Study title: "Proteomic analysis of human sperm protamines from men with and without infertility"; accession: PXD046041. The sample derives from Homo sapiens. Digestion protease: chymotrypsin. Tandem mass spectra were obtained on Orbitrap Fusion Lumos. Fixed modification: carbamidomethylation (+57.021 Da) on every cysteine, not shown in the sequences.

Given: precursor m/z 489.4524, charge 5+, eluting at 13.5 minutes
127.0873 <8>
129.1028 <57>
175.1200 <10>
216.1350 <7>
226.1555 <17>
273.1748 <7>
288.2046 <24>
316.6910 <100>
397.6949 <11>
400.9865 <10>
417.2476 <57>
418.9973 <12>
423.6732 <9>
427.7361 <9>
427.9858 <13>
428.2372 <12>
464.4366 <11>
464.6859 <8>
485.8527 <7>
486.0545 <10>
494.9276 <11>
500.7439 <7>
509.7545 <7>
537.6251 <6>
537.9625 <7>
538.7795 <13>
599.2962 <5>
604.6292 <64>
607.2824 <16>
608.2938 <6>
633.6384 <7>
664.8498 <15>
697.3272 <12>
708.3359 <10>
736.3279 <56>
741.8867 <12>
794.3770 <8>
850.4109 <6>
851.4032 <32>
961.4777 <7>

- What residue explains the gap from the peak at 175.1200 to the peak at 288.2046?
  The gap amounts to 113.0846; the matching residue is leucine or isoleucine (L/I) at residue mass 113.0841.

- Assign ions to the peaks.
  175.1200 (y1); 288.2046 (y2); 417.2476 (y3); 273.1748 (y4^2); 316.6910 (y5^2); 664.8498 (y11^2); 741.8867 (y13^2); 494.9276 (y13^3); 537.6251 (y14^3); 607.2824 (b5); 736.3279 (b6); 961.4777 (b8); 509.7545 (b9^2); 604.6292 (b16^3); 633.6384 (b17^3); 500.7439 (b9-H2O^2); 708.3359 (a6); 485.8527 (precursor-H2O^5); 486.0545 (precursor-NH3^5); 216.1350 (internal SK); 226.1555 (internal PK); 697.3272 (internal PARQED); 537.9625 (y14^3 iso1)

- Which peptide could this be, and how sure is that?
  1. SSRFEEPKGPPARQEDSKELR	very strong, 99%

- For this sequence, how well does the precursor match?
  Computed m/z 489.4523, giving +0.2 ppm error.

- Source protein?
  Protein chibby homolog 2 (CBY2, Q8NA61), residues 305 to 325.